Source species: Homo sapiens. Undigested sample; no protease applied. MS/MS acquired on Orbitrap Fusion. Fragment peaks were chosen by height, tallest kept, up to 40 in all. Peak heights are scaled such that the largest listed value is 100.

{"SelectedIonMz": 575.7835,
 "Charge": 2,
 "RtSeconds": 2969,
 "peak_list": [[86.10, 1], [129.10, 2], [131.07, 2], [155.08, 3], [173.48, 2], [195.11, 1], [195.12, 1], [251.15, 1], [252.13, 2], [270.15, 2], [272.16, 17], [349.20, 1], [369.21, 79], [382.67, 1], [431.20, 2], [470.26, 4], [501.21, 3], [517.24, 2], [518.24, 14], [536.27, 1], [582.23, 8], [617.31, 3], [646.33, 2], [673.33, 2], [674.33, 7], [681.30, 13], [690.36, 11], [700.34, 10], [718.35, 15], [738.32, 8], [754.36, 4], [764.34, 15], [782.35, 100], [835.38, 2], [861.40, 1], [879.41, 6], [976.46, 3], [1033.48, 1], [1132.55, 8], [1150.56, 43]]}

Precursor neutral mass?
In daltons, 1149.552, from (m/z − 1.00728) × 2.

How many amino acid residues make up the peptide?
Peptide length = 10 residues.

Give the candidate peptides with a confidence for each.
RM(+15.99)YDVTPPGV
Certainty: 0.99

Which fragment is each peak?
y3 (272.16), y4 (369.21), y5 (470.26), b4 (582.23), b5 (681.30), b6 (782.35), b7 (879.41), b8 (976.46), b9 (1033.48), b9^2 (517.24), b4-64 (518.24), b5-64 (617.31), b6-64 (718.35), b6-18 (764.34), b6-18^2 (382.67), b7-18 (861.40), b7-18^2 (431.20), a6 (754.36), p (1150.56), int(PG) (155.08), int(PP) (195.11), int(PPG) (252.13)

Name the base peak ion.
m/z 782.35: b6, the first 6 residues (RMYDVT), charge 1+.